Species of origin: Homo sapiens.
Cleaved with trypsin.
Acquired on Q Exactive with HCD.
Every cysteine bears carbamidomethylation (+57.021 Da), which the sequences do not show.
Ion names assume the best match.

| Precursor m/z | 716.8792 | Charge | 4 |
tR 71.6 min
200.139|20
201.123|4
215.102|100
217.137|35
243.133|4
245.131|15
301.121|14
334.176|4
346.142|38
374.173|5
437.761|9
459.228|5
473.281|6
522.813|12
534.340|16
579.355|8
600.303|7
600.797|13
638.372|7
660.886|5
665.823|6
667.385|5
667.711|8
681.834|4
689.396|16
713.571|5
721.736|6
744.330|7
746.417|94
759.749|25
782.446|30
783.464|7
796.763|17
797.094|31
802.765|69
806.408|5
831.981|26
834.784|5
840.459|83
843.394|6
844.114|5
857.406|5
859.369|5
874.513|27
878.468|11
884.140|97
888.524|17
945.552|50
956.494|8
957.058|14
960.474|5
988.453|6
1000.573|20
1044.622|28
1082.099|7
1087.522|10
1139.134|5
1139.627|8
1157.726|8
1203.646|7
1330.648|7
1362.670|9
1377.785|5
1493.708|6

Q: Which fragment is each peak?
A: 200.14: int(AK) | 215.10: b2 | 217.14: int(ML-CO) | 243.13: int(LE) | 245.13: int(ML) | 334.18: int(GYL) | 346.14: b3 | 374.17: int(MLE) | 437.76: y7^2+ | 459.23: b4 | 473.28: y8^2+ | 522.81: y9^2+ | 534.34: y4 | 579.36: y10^2+ | 638.37: y17^3+ | 660.89: y11^2+ | 667.39: y18^3+ | 689.40: y12^2+ | 721.74: y19^3+ | 746.42: y6 | 759.75: y20^3+ | 782.45: y14^2+ | 802.77: y21^3+ | 831.98: y15^2+ | 840.46: y22^3+ | 874.51: y7 | 884.14: y23^3+ | 888.52: y16^2+ | 945.55: y8 | 957.06: y17^2+ | 960.47: b17^2+ | 1000.57: y18^2+ | 1044.62: y9 | 1082.10: y19^2+ | 1139.13: y20^2+ | 1139.63: y20^2+ isotope | 1203.65: y21^2+ | 1377.79: y12

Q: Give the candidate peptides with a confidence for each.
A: DVMLENYSHLVSVGYLVAKPDVIFR
Assignment confidence: high, 99%
Not ruled out: -

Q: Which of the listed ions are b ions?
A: b2, b3, b4 and b17.

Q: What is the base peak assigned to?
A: m/z 215.102 represents b2, namely the first 2 residues (DV), charge 1+.

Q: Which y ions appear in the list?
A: y4, y6, y7, y8, y9, y10, y11, y12, y14, y15, y16, y17, y18, y19, y20, y21, y22 and y23.